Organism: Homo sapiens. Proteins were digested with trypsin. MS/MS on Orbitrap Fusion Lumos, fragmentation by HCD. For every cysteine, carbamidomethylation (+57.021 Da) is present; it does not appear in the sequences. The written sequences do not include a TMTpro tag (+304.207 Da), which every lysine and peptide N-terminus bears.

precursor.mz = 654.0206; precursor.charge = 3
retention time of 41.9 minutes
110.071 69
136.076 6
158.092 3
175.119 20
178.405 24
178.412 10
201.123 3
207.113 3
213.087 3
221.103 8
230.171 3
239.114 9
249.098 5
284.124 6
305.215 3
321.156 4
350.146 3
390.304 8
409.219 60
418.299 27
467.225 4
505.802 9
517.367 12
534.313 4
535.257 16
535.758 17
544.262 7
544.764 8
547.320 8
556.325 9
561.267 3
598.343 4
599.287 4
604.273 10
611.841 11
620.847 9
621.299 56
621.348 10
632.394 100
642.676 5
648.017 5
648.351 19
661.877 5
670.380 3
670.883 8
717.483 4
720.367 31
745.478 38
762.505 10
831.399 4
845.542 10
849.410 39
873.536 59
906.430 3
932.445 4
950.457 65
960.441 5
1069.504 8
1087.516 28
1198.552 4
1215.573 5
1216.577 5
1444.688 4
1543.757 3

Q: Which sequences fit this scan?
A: IVDLQHTEVPDAYR
Match confidence: 99%

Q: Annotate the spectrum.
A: 175.119 -> y1; 409.219 -> y3; 621.299 -> y5; 720.367 -> y6; 849.410 -> y7; 950.457 -> y8; 1087.516 -> y9; 544.262 -> y9^2; 1215.573 -> y10; 418.299 -> b1; 517.367 -> b2; 632.394 -> b3; 745.478 -> b4; 873.536 -> b5; 505.802 -> b6^2; 556.325 -> b7^2; 620.847 -> b8^2; 670.380 -> b9^2; 158.092 -> y1-NH3; 321.156 -> y2-NH3; 604.273 -> y5-NH3; 831.399 -> y7-H2O; 932.445 -> y8-H2O; 1069.504 -> y9-H2O; 535.257 -> y9-H2O^2; 1198.552 -> y10-NH3; 599.287 -> y10-H2O^2; 547.320 -> b7-H2O^2; 611.841 -> b8-H2O^2; 390.304 -> a1; 717.483 -> a4; 845.542 -> a5; 648.017 -> precursor-H2O^3; 648.351 -> precursor-NH3^3; 213.087 -> int. PD; 221.103 -> int. HT-H2O; 239.114 -> int. HT; 284.124 -> int. PDA; 467.225 -> int. HTEV; 110.071 -> immonium H; 136.076 -> immonium Y; 305.215 -> cleaved tag; 535.758 -> y9-H2O^2 13C; 544.764 -> y9^2 13C; 621.348 -> b8^2 13C; 1216.577 -> y10 13C